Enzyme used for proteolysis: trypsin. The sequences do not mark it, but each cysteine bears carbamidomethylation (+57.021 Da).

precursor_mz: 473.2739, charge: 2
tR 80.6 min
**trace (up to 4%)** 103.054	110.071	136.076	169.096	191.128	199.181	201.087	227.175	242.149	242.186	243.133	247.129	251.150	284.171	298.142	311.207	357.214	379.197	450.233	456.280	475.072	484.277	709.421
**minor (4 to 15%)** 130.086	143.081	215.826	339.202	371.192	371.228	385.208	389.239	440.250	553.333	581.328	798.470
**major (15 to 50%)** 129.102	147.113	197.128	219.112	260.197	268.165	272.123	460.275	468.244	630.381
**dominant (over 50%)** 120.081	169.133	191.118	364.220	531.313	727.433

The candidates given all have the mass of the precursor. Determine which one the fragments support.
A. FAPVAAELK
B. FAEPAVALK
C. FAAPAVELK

Choice A, FAPVAAELK. Matched b and y ion counts: 10 for A, 6 for B and 7 for C.

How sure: confident, 99%
Annotated peaks: y5 at 531.313; immonium F at 120.081; y7^2+ at 364.220; internal-PV-CO at 169.133; a2 at 191.118; y7 at 727.433; y6 at 630.381; y2 at 260.197; internal-PV at 197.128; internal-PVAAE at 468.244; internal-AAE at 272.123; internal-APV at 268.165; y1 at 147.113; b2 at 219.112; y1-H2O at 129.102; y4 at 460.275; internal-APVA at 339.202; internal-AAEL at 385.208; y1-NH3 at 130.086; y3 at 389.239; internal-PVAAEL at 581.328; internal-AA at 143.081; y3-H2O at 371.228; y8 at 798.470; internal-VAAE at 371.192; y2-H2O at 242.186; internal-AE at 201.087; internal-EL at 243.133; internal-VAA at 242.149; y7-H2O at 709.421; internal-AP at 169.096